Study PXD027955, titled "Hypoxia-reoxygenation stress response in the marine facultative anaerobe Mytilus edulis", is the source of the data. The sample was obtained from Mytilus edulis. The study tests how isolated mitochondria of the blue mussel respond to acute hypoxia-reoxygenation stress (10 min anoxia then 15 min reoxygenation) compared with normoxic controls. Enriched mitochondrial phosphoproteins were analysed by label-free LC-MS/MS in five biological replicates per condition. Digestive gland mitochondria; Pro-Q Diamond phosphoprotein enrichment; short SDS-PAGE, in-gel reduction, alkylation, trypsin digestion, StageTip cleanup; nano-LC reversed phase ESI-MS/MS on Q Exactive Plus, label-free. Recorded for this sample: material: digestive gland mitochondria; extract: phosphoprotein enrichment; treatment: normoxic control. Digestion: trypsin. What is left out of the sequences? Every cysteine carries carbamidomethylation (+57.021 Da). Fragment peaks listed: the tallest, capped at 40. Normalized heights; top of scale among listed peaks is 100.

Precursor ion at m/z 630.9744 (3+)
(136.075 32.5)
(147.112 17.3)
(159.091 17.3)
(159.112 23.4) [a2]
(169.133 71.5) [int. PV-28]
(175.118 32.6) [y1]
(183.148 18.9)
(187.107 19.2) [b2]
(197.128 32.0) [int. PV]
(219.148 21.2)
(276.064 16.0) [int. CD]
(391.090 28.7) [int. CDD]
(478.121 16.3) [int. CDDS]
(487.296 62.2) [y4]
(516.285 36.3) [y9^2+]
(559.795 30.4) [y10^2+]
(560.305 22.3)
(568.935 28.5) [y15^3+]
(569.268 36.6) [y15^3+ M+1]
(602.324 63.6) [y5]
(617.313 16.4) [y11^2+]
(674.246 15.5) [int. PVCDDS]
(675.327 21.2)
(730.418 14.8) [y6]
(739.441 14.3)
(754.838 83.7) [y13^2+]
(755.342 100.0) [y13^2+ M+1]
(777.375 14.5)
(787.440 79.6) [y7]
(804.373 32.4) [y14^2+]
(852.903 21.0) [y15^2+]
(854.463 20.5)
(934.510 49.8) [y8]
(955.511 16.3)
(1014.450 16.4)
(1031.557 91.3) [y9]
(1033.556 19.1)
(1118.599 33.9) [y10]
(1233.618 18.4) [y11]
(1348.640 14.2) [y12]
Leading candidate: VSPVCDDSPFGKDIQAR, 99%
Modifications: only the fixed ones
Molecular formula: C80H127N23O28S
Theoretical neutral mass: 1889.8942 Da
Precursor error: +3.8 ppm
Backbone bonds with an ion: 13 of 16
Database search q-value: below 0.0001
Precursor neutral mass: 1889.901 Da
Stretches of unproven order: V1-S2, I14-A16